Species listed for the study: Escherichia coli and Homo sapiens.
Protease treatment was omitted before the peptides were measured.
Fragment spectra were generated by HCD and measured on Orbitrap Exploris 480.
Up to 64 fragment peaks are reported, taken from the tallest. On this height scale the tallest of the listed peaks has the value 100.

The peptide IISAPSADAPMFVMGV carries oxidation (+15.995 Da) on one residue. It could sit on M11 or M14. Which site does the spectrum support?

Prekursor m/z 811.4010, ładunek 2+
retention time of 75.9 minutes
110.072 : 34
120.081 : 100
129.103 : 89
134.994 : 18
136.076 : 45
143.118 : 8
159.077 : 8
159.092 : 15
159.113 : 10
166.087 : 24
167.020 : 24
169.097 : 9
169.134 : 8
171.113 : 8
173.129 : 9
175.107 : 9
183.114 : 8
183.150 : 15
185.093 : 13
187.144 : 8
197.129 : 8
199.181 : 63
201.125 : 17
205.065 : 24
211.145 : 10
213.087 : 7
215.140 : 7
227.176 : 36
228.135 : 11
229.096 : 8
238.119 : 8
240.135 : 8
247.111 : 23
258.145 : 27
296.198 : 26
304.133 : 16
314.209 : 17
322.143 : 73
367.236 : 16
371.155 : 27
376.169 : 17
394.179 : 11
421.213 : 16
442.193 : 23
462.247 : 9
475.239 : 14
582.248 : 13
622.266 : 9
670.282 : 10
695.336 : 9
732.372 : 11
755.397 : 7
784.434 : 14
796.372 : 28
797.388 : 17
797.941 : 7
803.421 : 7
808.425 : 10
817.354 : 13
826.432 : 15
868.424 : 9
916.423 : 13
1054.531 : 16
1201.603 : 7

The observation of y3 at 322.143, y4 at 421.213 and b11 at 1054.531 is consistent with M14 and inconsistent with M11. The peptide is IISAPSADAPMFVM[Oxidation]GV; the site is M14.

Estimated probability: 0.99
Explained peaks: immonium F 120.08, y2 175.11, a2 199.18, b2 227.18, y3-64 258.15, b3-18 296.20, y3-18 304.13, b3 314.21, y3 322.14, b4-18 367.24, internal-PSAD 371.16, internal-PMF 376.17, internal-FVM[Oxidation] 394.18, y4 421.21, internal-PSADA 442.19, internal-PMFV 475.24, y7-64 732.37, b8 755.40, y7 796.37, b9-18 808.43, b9 826.43, b11 1054.53, b12 1201.60